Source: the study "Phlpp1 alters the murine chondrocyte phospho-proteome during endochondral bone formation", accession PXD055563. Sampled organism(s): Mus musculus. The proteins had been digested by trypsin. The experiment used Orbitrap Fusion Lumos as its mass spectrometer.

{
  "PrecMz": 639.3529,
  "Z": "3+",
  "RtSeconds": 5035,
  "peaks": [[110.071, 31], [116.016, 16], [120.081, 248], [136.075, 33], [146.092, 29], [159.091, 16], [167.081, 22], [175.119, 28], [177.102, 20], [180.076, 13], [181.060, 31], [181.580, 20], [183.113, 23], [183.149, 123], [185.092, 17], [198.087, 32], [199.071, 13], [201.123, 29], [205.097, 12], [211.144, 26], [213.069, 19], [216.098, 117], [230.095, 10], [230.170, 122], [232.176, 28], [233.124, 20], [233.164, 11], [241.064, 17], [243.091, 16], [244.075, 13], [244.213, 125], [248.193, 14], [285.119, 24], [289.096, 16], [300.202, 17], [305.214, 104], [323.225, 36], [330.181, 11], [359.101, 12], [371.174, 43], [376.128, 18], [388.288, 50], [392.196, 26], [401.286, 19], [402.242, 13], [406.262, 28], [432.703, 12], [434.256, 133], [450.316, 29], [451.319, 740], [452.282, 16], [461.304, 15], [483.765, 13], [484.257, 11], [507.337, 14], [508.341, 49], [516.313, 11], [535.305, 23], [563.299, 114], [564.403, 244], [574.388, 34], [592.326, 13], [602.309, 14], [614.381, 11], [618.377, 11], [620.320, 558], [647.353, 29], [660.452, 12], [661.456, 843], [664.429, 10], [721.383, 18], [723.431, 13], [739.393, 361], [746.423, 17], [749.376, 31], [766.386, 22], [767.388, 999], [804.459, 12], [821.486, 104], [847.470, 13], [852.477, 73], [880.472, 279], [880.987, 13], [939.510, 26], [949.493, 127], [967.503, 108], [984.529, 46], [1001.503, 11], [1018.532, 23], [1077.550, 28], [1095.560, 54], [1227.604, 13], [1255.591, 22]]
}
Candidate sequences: {"[TMTpro]-EEGFLSQC[Carbamidomethyl]PIK[TMTpro]": "99%"}
Modifications: a TMTpro tag on the N-terminus, carbamidomethylation on C8 and a TMTpro tag on K11 | Molecular formula: C73[13C]14H140N16[15N]4O25S | Theoretical neutral mass: 1915.0370 Da | Mass error: -0.1 ppm | Share of listed intensity explained: 81% | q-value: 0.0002 | From protein: Ectonucleotide pyrophosphatase/phosphodiesterase family member 1 (Enpp1, P06802) | Protein positions: 589-599 | Species: Mus musculus | Observed mass: 1915.037 Da | Residues whose order the peaks leave open: none
Explained peaks:
120.081,imm(F)
177.102,int(GF-CO)
183.113,int(LS-H2O)
183.149,int(PI-CO)
198.087,int(SQ-H2O)
201.123,int(LS)
205.097,int(GF)
211.144,int(PI)
216.098,int(SQ)
289.096,int(QC[Carbamidomethyl])
305.214,intact tag
371.174,int(C[Carbamidomethyl]PI)
376.128,int(SQC[Carbamidomethyl])
406.262,a1
434.256,b1
451.319,y1
535.305,a2
563.299,b2
564.403,y2
592.326,a3
602.309,b3-H2O
620.320,b3
661.456,y3
739.393,a4
749.376,b4-H2O
767.388,b4
804.459,y4-NH3
821.486,y4
852.477,a5
880.472,b5
939.510,a6
949.493,b6-H2O
967.503,b6
1077.550,b7-H2O
1095.560,b7
1227.604,a8
1255.591,b8